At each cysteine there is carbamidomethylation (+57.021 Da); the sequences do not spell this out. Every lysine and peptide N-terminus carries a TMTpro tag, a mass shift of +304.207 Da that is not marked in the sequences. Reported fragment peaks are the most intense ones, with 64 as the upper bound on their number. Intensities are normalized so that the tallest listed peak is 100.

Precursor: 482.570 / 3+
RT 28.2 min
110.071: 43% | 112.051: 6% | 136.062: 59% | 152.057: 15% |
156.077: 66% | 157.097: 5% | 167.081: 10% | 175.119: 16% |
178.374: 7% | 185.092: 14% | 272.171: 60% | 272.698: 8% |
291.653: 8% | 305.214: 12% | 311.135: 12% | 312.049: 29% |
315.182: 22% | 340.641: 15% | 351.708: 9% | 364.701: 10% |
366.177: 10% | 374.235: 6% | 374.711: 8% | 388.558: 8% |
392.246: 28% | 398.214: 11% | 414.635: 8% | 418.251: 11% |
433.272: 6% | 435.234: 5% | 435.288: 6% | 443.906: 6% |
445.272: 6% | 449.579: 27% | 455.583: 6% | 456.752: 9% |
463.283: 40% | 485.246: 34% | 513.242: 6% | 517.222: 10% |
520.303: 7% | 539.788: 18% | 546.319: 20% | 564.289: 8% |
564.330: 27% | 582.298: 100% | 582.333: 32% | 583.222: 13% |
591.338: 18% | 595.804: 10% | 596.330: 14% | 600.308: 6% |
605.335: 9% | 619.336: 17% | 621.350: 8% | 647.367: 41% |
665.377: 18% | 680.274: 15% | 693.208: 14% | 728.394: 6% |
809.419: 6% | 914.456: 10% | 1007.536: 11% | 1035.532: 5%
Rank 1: SATTTPSGS[Phospho]PR, almost certain
Mods: phosphorylation on S9 | Calculated monoisotopic mass: 1444.6884 Da | Protein match: AP2-associated protein kinase 1 (Aak1, Q3UHJ0) | Residues: 668-678
Explained peaks: [(175.12, "y1"), (272.17, "y2"), (583.22, "y5"), (680.27, "y6"), (340.64, "y6^2+"), (392.25, "b1"), (463.28, "b2"), (564.33, "b3"), (665.38, "b4"), (1007.54, "b8"), (398.21, "y4-H3PO4"), (485.25, "y5-H3PO4"), (582.30, "y6-H3PO4"), (291.65, "y6-H3PO4^2+"), (445.27, "b2-H2O"), (546.32, "b3-H2O"), (647.37, "b4-H2O"), (435.29, "a2"), (157.10, "internal-PS-CO"), (167.08, "internal-PS-H2O"), (185.09, "internal-PS"), (305.21, "tag ion")]

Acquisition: The sample was obtained from Mus musculus. The proteins underwent trypsin digestion. Run on Orbitrap Fusion Lumos, fragmented with HCD.